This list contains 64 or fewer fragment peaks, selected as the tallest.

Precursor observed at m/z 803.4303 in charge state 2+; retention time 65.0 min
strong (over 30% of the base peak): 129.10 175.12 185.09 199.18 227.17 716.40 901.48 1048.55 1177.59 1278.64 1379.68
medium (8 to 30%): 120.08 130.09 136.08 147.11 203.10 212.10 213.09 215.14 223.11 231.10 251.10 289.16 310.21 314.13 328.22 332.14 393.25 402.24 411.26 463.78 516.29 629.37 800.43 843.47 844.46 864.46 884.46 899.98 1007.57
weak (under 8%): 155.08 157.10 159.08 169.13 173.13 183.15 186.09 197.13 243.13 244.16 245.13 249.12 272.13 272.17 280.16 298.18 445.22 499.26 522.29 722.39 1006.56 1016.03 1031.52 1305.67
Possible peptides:
1) LLTTEFGQSININR (confident)
Modified residues: none | Molecular formula: C70H116N20O23 | Theoretical neutral mass: 1604.8522 Da | Bonds covered: 12 of 13 | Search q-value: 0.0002 | Residues the ladder does not order: none
Fragment annotation: 120.08 imm F, 175.12 y1, 185.09 internal TT-H2O, 186.09 internal GQ, 197.13 internal LT-H2O, 199.18 a2, 203.10 internal TT, 213.09 internal TE-H2O, 215.14 internal LT, 227.17 b2, 231.10 internal TE, 272.13 y2-NH3, 289.16 y2, 310.21 b3-H2O, 314.13 internal TTE-H2O, 328.22 b3, 332.14 internal TTE, 402.24 y3, 411.26 b4-H2O, 445.22 internal LTTE, 516.29 y4, 629.37 y5, 716.40 y6, 844.46 y7, 884.46 y8-NH3, 901.48 y8, 1031.52 y9-NH3, 1048.55 y9, 1177.59 y10, 1278.64 y11, 1379.68 y12

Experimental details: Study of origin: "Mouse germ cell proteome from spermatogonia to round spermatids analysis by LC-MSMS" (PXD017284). Organism(s): Mus musculus. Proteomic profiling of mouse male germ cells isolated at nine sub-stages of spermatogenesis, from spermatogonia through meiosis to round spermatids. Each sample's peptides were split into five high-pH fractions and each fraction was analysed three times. Sample details: material: male germ cells; fraction: fraction 4. Enzyme used for proteolysis: trypsin. Note that the data were acquired on Q Exactive HF with HCD fragmentation.